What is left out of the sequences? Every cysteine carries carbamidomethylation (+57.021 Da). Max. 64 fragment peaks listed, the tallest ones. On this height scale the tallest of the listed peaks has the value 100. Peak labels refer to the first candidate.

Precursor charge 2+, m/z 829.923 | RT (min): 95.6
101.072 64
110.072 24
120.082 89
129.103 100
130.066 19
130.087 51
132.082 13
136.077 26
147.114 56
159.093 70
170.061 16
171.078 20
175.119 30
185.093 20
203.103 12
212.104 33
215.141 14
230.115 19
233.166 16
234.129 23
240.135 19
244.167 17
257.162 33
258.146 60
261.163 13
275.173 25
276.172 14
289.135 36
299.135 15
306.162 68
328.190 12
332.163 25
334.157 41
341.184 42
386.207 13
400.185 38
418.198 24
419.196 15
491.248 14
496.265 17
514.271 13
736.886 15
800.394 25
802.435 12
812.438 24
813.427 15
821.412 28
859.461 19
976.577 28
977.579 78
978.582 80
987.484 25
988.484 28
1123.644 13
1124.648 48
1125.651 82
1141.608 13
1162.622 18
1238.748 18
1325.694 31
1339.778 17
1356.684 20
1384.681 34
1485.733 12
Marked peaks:
mz,ion
147.114,y1+ +K
275.173,y2+ +Q
491.248,y4+ +SE
859.461,y8+
1162.622,y10+ +FR
1325.694,y11+ +Y
736.886,y12++ +F
334.157,b2+ +WF
800.394,b5+ +YFR
1384.681,b11+
129.103,y1-H2O+
130.087,y1-NH3+
257.162,y2-H2O+
258.146,y2-NH3+
386.207,y3-H2O+
306.162,a2+
1356.684,a11+
821.412,precursor-NH3++
101.072,immonium Q
120.082,immonium F
136.077,immonium Y
159.093,immonium W
ID: WFYFRPGTLSEQK
Certainty: very strong
PTMs: none; Chemical formula: C80H111N19O20; Matched intensity: 46%; Cleavages seen: 7 of 12; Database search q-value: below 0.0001; From protein: Large ribosomal subunit protein mL46 (CAALFM_C500820WA, Q59X93); Location: 65-77; Species: Candida albicans; Residues whose order the peaks leave open: F4-R5, P6-L9, S10-E11

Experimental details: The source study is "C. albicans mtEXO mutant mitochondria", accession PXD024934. Origin (species): Candida albicans. enzyme=trypsin. Instrument used: LTQ Orbitrap Elite. Fragmentation used: HCD.